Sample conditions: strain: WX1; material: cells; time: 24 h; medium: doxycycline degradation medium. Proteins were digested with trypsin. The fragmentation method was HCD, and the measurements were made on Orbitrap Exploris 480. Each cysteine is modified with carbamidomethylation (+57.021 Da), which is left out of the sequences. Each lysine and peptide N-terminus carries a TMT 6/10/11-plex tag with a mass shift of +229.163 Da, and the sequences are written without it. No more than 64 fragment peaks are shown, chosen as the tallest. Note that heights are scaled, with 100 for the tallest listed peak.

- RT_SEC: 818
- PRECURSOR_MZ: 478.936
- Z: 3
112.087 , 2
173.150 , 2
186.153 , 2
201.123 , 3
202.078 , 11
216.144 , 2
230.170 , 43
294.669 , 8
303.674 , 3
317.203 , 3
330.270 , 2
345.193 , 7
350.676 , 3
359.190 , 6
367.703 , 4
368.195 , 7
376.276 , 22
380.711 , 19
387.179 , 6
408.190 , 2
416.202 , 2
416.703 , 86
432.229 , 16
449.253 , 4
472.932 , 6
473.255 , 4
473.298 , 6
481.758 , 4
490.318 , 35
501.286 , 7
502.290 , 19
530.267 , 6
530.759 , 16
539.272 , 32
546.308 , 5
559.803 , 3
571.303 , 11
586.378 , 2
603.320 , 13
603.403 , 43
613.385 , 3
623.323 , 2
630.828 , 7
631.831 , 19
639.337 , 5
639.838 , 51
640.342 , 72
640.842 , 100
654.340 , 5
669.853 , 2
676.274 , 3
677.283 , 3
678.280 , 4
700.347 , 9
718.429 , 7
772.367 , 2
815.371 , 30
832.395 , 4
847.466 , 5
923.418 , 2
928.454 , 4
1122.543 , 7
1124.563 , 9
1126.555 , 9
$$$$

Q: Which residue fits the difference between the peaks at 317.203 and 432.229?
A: A residue mass of 115.027, that of aspartate (D), matches the observed gap of 115.026.

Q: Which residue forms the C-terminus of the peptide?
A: Lysine, written K.

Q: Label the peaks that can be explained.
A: 416.703 b5 2+; 230.170 whole tag; 603.403 y3; 490.318 y2; 815.371 b5-NH3; 376.276 y1; 502.290 y6 2+; 432.229 b2; 571.303 b3-NH3; 700.347 b4-NH3; 294.669 b3 2+; 718.429 y4; 530.267 b7 2+; 472.932 parent-H2O 3+; 359.190 b4 2+; 847.466 y5; 832.395 b5; 928.454 b6-NH3; 317.203 b1; 559.803 y7 2+; 350.676 b4-NH3 2+; 408.190 b5-NH3 2+; 586.378 y3-NH3; 112.087 imm R-NH3

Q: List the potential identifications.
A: {"SDREDLNK": "99%"}